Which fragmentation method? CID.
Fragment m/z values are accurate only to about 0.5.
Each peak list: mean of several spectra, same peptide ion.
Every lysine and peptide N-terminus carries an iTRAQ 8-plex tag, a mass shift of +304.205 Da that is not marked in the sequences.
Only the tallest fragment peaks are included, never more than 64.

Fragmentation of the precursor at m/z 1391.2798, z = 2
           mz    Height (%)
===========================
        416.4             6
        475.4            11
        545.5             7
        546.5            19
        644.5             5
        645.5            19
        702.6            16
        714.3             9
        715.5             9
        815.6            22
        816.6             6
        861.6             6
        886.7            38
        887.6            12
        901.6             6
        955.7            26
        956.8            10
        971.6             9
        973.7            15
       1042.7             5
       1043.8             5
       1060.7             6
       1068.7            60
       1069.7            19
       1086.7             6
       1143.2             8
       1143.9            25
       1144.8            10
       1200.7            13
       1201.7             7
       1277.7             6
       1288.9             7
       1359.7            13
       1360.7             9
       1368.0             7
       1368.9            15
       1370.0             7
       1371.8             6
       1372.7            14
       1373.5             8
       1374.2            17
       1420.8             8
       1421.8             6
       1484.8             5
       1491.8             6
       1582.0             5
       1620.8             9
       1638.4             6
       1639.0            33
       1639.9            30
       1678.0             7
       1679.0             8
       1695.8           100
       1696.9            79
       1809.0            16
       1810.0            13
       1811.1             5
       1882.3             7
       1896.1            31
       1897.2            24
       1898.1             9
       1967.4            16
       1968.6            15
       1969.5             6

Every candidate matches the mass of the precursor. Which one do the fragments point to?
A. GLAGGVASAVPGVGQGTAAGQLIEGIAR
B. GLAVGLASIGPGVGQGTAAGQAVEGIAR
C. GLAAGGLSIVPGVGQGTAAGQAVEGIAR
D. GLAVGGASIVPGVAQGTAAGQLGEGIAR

Chosen: B (GLAVGLASIGPGVGQGTAAGQAVEGIAR).

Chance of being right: 0.99
Ion assignments: 416.4 y4; 545.5 y5; 644.5 y6; 715.5 y7; 971.6 y10; 1042.7 y11; 1200.7 y13; 1484.8 y16; 1639.0 y18; 1695.8 y19; 1809.0 y20; 1896.1 y21; 475.4 b2; 546.5 b3; 645.5 b4; 702.6 b5; 815.6 b6; 886.7 b7; 973.7 b8; 1086.7 b9; 1143.9 b10; 1582.0 b15; 1882.3 b19; 1678.0 y19-H2O; 955.7 b8-H2O; 1068.7 b9-H2O; 1368.9 a13; 816.6 b6 isotope; 887.6 b7 isotope; 956.8 b8-H2O isotope; 1069.7 b9-H2O isotope; 1144.8 b10 isotope; 1201.7 y13 isotope; 1639.9 y18 isotope; 1696.9 y19 isotope; 1810.0 y20 isotope; 1897.2 y21 isotope